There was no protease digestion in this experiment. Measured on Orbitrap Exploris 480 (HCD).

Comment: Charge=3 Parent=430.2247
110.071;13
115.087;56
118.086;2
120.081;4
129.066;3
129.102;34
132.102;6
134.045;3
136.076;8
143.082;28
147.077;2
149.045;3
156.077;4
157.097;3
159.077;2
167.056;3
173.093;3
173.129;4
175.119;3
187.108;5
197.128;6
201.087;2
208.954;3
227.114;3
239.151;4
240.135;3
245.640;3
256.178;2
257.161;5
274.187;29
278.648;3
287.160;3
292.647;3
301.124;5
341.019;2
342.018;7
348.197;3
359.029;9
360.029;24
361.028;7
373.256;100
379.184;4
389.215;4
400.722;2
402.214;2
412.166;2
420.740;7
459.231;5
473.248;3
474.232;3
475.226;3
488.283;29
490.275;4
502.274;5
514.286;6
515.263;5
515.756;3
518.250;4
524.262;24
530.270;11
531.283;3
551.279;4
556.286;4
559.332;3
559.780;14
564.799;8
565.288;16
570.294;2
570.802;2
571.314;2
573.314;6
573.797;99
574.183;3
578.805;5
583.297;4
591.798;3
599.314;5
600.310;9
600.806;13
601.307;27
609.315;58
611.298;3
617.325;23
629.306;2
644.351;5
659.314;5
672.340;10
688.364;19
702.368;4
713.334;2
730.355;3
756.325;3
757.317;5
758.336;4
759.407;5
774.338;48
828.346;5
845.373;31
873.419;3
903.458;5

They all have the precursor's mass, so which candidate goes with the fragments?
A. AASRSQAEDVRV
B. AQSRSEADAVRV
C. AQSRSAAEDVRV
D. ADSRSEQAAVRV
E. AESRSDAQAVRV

A, that is, AASRSQAEDVRV.

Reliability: 99%
Peak annotations: 118.086 is y1, 274.187 is y2, 373.256 is y3, 488.283 is y4, 617.325 is y5, 688.364 is y6, 903.458 is y8, 573.797 is y10^2, 609.315 is y11^2, 143.082 is b2, 473.248 is b5, 601.307 is b6, 672.340 is b7, 256.178 is y2-H2O, 257.161 is y2-NH3, 599.314 is y5-H2O, 565.288 is y10-NH3^2, 600.806 is y11-NH3^2, 583.297 is b6-H2O, 292.647 is b6-NH3^2, 115.087 is a2, 573.314 is a6, 644.351 is a7, 159.077 is internal-AS, 173.093 is internal-AE-CO, 201.087 is internal-AE, 459.231 is internal-SRSQ